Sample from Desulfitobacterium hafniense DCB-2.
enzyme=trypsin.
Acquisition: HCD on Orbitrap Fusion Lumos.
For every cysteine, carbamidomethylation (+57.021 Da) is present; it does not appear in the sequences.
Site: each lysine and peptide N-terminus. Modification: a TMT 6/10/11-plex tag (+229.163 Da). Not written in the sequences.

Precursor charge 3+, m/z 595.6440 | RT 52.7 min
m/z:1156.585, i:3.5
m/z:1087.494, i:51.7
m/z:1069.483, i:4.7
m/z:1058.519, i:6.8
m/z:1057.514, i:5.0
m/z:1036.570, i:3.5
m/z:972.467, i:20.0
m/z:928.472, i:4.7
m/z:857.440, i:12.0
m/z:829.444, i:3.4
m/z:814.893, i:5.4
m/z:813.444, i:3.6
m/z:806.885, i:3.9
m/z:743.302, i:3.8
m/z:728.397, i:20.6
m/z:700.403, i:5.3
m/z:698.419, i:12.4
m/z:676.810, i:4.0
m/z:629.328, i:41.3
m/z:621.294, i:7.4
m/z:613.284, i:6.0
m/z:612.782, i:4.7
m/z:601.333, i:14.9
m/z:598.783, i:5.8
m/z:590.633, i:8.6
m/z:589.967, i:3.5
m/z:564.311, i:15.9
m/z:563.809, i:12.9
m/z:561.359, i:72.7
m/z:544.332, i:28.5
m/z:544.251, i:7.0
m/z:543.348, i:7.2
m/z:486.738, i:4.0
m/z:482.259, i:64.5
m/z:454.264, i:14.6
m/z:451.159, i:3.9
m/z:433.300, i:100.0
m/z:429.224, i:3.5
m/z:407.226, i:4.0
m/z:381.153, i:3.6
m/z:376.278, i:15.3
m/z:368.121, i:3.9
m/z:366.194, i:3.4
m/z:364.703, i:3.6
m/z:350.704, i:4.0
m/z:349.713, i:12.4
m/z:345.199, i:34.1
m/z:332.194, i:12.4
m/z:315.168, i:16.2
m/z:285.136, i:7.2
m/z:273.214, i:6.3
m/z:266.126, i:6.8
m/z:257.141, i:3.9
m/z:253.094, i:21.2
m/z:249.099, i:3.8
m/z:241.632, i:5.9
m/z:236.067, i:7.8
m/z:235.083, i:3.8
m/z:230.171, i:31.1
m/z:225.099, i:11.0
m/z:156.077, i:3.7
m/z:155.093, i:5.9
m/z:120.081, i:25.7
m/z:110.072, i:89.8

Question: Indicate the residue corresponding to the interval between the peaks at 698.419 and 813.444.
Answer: For a gap of 115.025, the match is aspartate (D), with residue mass 115.027.

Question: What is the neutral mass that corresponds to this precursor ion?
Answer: First m/z − 1.00728, then × 3: 1783.910 Da.

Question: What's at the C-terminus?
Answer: K (lysine).

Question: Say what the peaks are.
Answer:
433.300 y2
110.072 H immonium
561.359 y3
482.259 b2
1087.494 b7
629.328 b3
345.199 b1
230.171 whole tag
544.332 y3-NH3
120.081 F immonium
253.094 internal DH
728.397 b4
972.467 b6
315.168 b3^2
376.278 y1
601.333 a3
454.264 a2
698.419 y4
349.713 y4^2
857.440 b5
225.099 internal DH-CO
543.348 y3-H2O
285.136 internal HF
544.251 b7^2
266.126 internal HQ
613.284 b8^2 M+1
241.632 b2^2
700.403 a4
1057.514 y7
612.782 b8^2
1069.483 b7-H2O
928.472 y6
676.810 b9^2
407.226 y5^2
486.738 b6^2
368.121 internal DDH
257.141 internal HF-CO
364.703 b4^2
381.153 internal DHQ
813.444 y5
429.224 b5^2
1156.585 y8
589.967 precursor-NH3^3
829.444 a5

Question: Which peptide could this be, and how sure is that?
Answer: DHFVEDDHQGK
ID confidence: good

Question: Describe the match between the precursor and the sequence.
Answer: Theoretical m/z 595.6371; mass error +11.6 ppm.

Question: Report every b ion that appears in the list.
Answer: b1, b2, b3, b4, b5, b6, b7, b8 and b9.